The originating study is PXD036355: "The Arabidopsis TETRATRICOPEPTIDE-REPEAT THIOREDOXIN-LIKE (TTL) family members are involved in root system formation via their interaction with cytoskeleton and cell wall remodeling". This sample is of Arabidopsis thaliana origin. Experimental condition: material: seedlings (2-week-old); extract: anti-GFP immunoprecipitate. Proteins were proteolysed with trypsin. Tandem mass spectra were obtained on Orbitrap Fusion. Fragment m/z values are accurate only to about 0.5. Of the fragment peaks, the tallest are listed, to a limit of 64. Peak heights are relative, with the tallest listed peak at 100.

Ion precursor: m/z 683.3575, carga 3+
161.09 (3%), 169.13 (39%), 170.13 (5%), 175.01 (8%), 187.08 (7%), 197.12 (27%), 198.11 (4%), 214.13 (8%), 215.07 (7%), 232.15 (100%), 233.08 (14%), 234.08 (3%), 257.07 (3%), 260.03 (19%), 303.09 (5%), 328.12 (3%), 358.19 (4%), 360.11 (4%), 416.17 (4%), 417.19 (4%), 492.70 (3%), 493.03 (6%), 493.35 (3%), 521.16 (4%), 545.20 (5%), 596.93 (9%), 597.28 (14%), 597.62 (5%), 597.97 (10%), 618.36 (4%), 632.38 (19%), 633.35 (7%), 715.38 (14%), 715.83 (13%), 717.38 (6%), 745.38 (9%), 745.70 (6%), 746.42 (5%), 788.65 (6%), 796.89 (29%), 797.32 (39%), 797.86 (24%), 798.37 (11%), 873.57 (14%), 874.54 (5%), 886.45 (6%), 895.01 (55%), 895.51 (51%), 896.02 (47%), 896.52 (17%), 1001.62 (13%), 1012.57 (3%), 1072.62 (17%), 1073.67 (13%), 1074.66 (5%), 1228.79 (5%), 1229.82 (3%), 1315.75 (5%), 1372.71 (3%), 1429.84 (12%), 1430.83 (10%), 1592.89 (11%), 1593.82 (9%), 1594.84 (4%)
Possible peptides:
* C[Carbamidomethyl]VPVYGGSGVAQQISELKR | 99%
Modified residues: carbamidomethylation on C1
Formula: C88H146N26O28S
Intensity explained: 49%
Bonds covered: 12 of 18
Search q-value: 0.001
Neutral mass: 2047.051 Da
Peak identities: 175.01 y1, 632.38 y5, 745.38 y6, 873.57 y7, 1001.62 y8, 1072.62 y9, 1228.79 y11, 1315.75 y12, 1372.71 y13, 1429.84 y14, 715.83 y14 2+, 1592.89 y15, 797.32 y15 2+, 895.01 y17 2+, 597.28 y17 3+, 260.03 b2, 232.15 a2, 633.35 y5 M+1, 874.54 y7 M+1, 1073.67 y9 M+1, 1229.82 y11 M+1, 1430.83 y14 M+1, 1593.82 y15 M+1